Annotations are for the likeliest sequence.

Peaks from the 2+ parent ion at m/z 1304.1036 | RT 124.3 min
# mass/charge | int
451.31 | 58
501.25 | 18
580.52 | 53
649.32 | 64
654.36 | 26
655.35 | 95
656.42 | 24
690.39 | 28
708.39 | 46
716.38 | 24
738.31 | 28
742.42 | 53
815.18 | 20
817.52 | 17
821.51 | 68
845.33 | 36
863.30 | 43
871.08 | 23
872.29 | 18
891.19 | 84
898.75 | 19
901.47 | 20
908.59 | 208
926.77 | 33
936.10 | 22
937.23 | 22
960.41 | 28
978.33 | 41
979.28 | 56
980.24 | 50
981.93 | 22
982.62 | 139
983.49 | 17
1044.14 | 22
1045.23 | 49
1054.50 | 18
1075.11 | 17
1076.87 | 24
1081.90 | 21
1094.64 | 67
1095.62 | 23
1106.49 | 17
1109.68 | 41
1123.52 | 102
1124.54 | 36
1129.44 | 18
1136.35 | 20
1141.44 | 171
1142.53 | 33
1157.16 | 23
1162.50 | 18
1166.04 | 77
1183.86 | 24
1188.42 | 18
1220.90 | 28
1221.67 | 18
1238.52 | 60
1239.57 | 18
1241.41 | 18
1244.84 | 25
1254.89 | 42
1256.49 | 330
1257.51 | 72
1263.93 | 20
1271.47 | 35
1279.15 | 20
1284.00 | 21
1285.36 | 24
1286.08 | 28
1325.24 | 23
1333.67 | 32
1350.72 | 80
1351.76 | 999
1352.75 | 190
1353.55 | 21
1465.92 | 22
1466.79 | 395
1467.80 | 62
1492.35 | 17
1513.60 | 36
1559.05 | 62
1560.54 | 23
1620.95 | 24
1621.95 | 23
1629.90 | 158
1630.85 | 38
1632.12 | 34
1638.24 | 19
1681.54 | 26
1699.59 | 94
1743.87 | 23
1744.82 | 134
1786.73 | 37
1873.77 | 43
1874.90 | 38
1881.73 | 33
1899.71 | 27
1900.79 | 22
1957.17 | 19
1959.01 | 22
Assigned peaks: {"1351.76": "y8", "1466.79": "y9", "1256.49": "b10", "908.59": "y5", "1352.75": "y8 isotope", "1141.44": "b9", "1629.90": "y10", "1744.82": "y11", "1123.52": "b9-H2O", "1699.59": "b13", "1166.04": "y16++", "1257.51": "b10 isotope", "821.51": "y4", "1094.64": "y6", "1467.80": "y9 isotope", "1238.52": "b10-H2O", "451.31": "y1", "580.52": "y2", "708.39": "y3", "863.30": "b7", "978.33": "b8", "1109.68": "y15++", "1630.85": "y10 isotope", "1786.73": "b14", "845.33": "b7-H2O", "1513.60": "b12", "1142.53": "b9 isotope", "1881.73": "b15-H2O", "1333.67": "y8-H2O", "690.39": "y3-H2O", "960.41": "b8-H2O", "1899.71": "b15", "716.38": "b6-H2O", "1095.62": "y6 isotope", "1900.79": "b15 isotope", "1353.55": "b11", "501.25": "b4-H2O"}
Peptide candidates:
  EFLESQEDYDPC(+57.02)WSLQEK(+304.21) (confident, 99%)
Elemental formula: C109[13C]7H168N24[15N]2O40S
Mass error: +4.6 ppm
Share of listed intensity explained: 66%
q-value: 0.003
Organism: Homo sapiens

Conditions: This sample is of Homo sapiens origin. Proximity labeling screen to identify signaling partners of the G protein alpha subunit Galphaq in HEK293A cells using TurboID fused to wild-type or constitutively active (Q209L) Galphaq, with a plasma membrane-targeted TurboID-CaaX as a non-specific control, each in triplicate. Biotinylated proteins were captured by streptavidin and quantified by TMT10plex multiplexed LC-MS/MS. Digest: trypsin. MS2 spectra: CID, acquired on Orbitrap Fusion. The fragment scans are low resolution (about ±0.5 m/z).